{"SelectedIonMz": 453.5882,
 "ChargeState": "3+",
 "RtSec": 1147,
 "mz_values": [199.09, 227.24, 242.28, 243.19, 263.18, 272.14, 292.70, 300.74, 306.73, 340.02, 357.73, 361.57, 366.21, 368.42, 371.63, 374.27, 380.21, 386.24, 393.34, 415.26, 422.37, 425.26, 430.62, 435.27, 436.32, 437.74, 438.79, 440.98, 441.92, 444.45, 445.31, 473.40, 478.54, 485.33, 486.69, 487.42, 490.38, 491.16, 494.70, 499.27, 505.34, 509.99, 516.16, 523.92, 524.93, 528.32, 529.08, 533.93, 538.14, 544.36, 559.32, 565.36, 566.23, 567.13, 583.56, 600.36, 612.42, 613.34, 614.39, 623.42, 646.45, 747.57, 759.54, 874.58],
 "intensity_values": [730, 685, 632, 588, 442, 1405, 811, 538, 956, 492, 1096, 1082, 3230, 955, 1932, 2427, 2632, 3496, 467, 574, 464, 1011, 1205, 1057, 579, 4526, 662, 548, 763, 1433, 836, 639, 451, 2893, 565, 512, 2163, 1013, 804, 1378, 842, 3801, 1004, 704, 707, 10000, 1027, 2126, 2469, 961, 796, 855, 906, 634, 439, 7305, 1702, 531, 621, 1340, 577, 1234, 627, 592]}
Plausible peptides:
* LKEQLFDVNPR: near certain, 99%
Precursor mass error: +5.4 ppm | Intensity explained: 42% | Backbone bonds with an ion: 9 of 10 | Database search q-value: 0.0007 | Species: Mesomycoplasma hyopneumoniae | Precursor neutral mass: 1357.743 Da | Order not shown by the fragments: P10-R11
Matched peaks:
- 242.28: b2
- 272.14: y2
- 300.74: y5++
- 306.73: b5++
- 374.27: y6++
- 380.21: b6++
- 386.24: y3
- 437.74: b7++
- 485.33: y4
- 487.42: b8++
- 494.70: y8++
- 499.27: b4
- 544.36: b9++
- 559.32: y9++
- 600.36: y5
- 612.42: b5
- 613.34: b5 isotope
- 614.39: y10-H2O++
- 623.42: y10++
- 747.57: y6
- 759.54: b6
- 874.58: b7

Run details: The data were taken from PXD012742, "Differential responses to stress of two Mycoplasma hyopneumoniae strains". The study covers Mesomycoplasma hyopneumoniae J and Mesomycoplasma hyopneumoniae 7448. Enzyme used for proteolysis: trypsin. Precursors were fragmented using CID; instrument: LTQ Orbitrap Elite. The fragment scans are low resolution (about ±0.5 m/z).